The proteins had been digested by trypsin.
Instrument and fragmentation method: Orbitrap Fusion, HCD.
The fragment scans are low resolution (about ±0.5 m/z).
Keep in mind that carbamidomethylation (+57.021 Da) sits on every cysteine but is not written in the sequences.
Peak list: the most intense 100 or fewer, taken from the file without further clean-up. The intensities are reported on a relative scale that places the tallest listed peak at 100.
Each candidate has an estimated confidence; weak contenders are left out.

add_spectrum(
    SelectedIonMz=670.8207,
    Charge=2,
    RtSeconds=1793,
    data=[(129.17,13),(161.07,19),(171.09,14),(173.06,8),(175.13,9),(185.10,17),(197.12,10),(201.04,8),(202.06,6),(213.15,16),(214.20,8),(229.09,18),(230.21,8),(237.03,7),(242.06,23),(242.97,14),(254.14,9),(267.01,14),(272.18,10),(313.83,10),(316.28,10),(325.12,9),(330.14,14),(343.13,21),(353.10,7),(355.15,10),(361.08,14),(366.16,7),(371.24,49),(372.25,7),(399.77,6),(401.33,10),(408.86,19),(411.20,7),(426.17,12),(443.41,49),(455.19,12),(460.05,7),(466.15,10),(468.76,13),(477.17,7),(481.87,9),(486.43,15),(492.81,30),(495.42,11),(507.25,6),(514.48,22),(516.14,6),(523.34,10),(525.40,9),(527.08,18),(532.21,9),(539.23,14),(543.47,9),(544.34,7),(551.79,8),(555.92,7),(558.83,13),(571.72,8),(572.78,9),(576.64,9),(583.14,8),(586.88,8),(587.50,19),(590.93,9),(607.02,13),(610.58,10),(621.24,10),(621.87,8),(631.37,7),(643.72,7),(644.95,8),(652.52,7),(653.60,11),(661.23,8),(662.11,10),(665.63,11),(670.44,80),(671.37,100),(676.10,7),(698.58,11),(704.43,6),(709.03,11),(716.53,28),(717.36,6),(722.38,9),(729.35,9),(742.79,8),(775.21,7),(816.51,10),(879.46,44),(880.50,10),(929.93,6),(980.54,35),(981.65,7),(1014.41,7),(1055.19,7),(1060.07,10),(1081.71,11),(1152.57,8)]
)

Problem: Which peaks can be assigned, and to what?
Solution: 175.13: y1 +R; 371.24: y3 +PV; 486.43: y4 +D; 587.50: y5 +T; 716.53: y6 +E; 879.46: y7 +Y; 980.54: y8 +T; 1081.71: y9 +T; 1152.57: y10 +A; 361.08: b4; 171.09: b2-H2O; 242.06: b3-H2O; 343.13: b4-H2O; 161.07: a2; 662.11: parent-H2O++; 372.25: y3 isotope; 717.36: y6 isotope; 880.50: y7 isotope; 981.65: y8 isotope

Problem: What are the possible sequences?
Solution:
#1 TSATTYETDPVR	near certain

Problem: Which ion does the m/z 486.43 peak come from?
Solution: For m/z 486.43, the assignment is y4: the last 4 residues (DPVR), charge 1+.

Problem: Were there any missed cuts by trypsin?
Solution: Missed cleavages: none.

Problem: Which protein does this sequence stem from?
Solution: Bifunctional uridylyltransferase/uridylyl-removing enzyme (glnD, A0AAX3WG94), residues 710 to 721.